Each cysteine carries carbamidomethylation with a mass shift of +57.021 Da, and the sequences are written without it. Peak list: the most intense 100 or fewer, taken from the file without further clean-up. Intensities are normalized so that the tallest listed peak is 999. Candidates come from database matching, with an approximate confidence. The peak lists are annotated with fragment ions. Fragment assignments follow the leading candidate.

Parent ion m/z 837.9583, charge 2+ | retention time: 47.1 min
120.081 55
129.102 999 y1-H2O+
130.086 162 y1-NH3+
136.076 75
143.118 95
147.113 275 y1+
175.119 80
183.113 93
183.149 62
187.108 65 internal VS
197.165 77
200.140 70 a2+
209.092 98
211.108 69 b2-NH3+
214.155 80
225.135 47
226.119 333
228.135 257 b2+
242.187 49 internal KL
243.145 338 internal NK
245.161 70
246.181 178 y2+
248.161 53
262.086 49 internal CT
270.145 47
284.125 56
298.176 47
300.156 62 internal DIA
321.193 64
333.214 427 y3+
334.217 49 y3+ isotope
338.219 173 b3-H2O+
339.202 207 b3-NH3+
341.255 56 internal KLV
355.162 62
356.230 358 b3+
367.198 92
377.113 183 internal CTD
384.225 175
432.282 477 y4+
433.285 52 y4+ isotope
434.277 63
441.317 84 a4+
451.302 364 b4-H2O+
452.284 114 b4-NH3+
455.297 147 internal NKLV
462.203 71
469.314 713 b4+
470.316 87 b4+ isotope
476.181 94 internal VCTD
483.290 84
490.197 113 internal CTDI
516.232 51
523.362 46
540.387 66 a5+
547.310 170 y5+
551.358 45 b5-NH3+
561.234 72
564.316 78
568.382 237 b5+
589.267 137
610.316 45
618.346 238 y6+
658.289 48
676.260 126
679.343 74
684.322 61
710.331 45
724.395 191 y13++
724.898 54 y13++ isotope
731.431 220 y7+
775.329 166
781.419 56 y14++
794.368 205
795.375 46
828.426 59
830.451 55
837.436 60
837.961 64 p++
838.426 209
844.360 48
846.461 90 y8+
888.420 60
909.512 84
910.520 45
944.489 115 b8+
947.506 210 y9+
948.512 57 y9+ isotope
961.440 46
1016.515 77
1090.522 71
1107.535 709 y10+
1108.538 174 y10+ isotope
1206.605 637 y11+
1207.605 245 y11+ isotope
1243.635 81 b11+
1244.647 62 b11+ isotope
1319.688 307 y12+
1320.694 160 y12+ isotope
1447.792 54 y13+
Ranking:
#1 INKLVCTDIADVSVK, very strong
PTMs: only the fixed ones
Theoretical neutral mass: 1673.9022 Da
Cleavages seen: 14 of 14
From protein: mRNA cap guanine-N(7) methyltransferase (RNMT, O43148)

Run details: This one is from Homo sapiens. The enzyme used for digestion was trypsin. The peptide ions were fragmented by HCD.